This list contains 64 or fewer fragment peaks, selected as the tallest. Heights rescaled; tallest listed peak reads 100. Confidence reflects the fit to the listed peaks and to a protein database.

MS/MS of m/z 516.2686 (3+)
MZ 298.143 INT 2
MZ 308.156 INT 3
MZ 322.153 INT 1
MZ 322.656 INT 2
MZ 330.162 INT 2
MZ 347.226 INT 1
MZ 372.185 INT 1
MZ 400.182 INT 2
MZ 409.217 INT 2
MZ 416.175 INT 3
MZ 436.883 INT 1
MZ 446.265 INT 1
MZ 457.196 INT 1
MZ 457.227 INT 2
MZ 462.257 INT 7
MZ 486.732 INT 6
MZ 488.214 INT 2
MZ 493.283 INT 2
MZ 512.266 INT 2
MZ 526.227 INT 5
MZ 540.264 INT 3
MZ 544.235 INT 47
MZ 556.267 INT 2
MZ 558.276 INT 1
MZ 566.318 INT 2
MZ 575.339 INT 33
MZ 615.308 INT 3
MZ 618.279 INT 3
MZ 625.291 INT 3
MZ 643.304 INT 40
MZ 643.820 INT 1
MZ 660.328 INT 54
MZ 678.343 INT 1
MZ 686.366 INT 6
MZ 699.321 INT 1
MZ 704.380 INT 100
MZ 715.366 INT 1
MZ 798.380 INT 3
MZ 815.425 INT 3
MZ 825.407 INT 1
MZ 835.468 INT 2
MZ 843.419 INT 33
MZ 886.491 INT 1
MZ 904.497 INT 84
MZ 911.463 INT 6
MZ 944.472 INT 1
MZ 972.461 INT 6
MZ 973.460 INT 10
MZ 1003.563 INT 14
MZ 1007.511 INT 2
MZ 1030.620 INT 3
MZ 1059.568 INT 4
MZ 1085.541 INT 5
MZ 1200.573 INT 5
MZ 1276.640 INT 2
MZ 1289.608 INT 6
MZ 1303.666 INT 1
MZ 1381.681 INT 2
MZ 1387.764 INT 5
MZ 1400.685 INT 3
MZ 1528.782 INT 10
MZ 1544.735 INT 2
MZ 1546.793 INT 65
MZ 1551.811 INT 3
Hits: {"DKGDAGVK(lac)ELDSLK": "75%"}
Neutral mass: 1545.784 Da
Interpreted peaks: 347.226 y3; 462.257 y4; 575.339 y5; 704.380 y6; 904.497 y7; 1003.563 y8; 566.318 y10++; 1303.666 y12; 416.175 b4; 544.235 b6; 643.304 b7; 322.153 b7++; 843.419 b8; 972.461 b9; 486.732 b9++; 1085.541 b10; 1200.573 b11; 1400.685 b13; 686.366 y6-H2O; 886.491 y7-H2O; 493.283 y8-H2O++; 615.308 y11-NH3++; 643.820 y12-NH3++; 526.227 b6-H2O; 625.291 b7-H2O; 825.407 b8-H2O; 815.425 a8; 944.472 a9; 1546.793 prec; 330.162 internal K(lac)E; 372.185 internal KGDA; 558.276 internal K(lac)ELD

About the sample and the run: In terms of species, the sample is from Mus musculus. Experimental condition: material: kidney. Digestion: trypsin. Acquisition instrument: timsTOF Pro. Fragment peaks have been charge-reduced to 1+ wherever their charge could be determined.